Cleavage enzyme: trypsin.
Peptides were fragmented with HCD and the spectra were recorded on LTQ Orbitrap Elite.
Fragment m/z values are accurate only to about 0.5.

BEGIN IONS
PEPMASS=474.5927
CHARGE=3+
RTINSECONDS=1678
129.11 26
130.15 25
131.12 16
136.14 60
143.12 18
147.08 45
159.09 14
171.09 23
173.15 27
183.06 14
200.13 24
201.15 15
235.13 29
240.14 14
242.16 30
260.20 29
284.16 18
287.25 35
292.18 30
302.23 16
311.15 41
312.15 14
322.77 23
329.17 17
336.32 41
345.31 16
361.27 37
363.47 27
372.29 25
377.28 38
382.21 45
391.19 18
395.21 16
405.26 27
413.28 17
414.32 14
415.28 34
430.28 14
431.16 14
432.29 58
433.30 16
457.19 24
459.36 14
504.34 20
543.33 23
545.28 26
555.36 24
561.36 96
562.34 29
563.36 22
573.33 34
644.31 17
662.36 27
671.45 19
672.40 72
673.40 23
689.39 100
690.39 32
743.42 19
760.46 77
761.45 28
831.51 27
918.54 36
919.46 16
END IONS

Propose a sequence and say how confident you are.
{"LGAYVSAAQEATIK": "almost certain"}

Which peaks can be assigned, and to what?
* 689.39 = y6
* 561.36 = y5
* 760.46 = y7
* 672.40 = y6-NH3
* 136.14 = immonium Y
* 432.29 = y4
* 147.08 = y1
* 361.27 = y3
* 918.54 = y9
* 415.28 = y4-NH3
* 690.39 = y6 M+1
* 242.16 = b3
* 562.34 = y5 M+1
* 260.20 = y2
* 761.45 = y7 M+1
* 662.36 = b7
* 831.51 = y8
* 405.26 = b4
* 129.11 = y1-H2O
* 171.09 = b2
* 322.77 = b7-H2O^2
* 673.40 = y6-NH3 M+1
* 543.33 = y5-H2O
* 504.34 = b5
* 743.42 = y7-NH3
* 143.12 = a2
* 644.31 = b7-H2O
* 433.30 = y4 M+1
* 919.46 = y9 M+1
* 345.31 = y6^2

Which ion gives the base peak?
The peak at m/z 689.39 belongs to y6, i.e. the last 6 residues (QEATIK), charge 1+.

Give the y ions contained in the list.
y1, y2, y3, y4, y5, y6, y7, y8 and y9.

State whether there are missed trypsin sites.
Zero missed sites.

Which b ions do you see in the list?
b2, b3, b4, b5 and b7.